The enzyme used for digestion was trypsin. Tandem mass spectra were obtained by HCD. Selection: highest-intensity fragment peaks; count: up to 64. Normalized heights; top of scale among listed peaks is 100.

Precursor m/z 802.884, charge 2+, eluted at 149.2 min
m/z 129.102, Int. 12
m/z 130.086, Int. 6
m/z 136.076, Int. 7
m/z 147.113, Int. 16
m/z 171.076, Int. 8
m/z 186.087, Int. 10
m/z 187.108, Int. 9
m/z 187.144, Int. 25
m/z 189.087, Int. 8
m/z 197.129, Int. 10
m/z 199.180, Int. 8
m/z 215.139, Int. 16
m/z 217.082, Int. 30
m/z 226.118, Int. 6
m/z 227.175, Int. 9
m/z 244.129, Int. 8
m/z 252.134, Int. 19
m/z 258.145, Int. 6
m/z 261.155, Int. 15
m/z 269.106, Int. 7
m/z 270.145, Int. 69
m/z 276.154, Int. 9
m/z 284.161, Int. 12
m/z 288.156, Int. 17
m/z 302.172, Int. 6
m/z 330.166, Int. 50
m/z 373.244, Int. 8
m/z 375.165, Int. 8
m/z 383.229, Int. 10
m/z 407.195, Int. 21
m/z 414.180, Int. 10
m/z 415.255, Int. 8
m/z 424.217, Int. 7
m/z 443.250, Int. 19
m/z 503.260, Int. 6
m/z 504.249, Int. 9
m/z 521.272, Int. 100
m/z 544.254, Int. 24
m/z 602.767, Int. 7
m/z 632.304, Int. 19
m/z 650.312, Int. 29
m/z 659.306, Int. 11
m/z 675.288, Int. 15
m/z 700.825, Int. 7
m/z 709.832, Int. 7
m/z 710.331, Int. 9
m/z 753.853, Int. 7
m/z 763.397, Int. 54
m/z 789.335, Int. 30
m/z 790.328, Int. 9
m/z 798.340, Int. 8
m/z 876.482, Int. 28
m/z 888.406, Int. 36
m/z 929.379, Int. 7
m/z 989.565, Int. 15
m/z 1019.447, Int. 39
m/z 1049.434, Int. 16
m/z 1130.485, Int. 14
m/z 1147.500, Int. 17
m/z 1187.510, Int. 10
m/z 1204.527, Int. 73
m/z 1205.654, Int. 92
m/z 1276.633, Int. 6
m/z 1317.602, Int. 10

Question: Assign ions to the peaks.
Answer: 147.113 (y1), 276.154 (y2), 407.195 (y3), 544.254 (y4), 675.288 (y5), 789.335 (y6), 888.406 (y7), 1019.447 (y8), 1147.500 (y9), 1204.527 (y10), 602.767 (y10^2+), 1317.602 (y11), 659.306 (y11^2+), 709.832 (y12^2+), 187.108 (b2), 288.156 (b3), 129.102 (y1-H2O), 130.086 (y1-NH3), 258.145 (y2-H2O), 1130.485 (y9-NH3), 1187.510 (y10-NH3), 650.312 (y11-H2O^2+), 700.825 (y12-H2O^2+), 270.145 (b3-H2O), 383.229 (b4-H2O), 171.076 (internal ST-H2O), 186.087 (internal GQ), 187.144 (internal TL-CO), 189.087 (internal ST), 197.129 (internal TL-H2O), 215.139 (internal TL), 269.106 (internal MH), 284.161 (internal STL-H2O), 302.172 (internal STL), 710.331 (y12^2+ isotope)

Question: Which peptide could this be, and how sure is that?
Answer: VSTLGQMVNMHMEK
Certainty: 99%

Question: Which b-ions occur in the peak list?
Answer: b2 and b3.

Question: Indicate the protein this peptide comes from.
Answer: ABI gene family member 3 (ABI3, Q9P2A4), residues 90 to 103.

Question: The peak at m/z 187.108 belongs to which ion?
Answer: The ion b2 accounts for m/z 187.108: the first 2 residues (VS), charge 1+.

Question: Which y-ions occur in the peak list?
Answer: y1, y2, y3, y4, y5, y6, y7, y8, y9, y10, y11 and y12.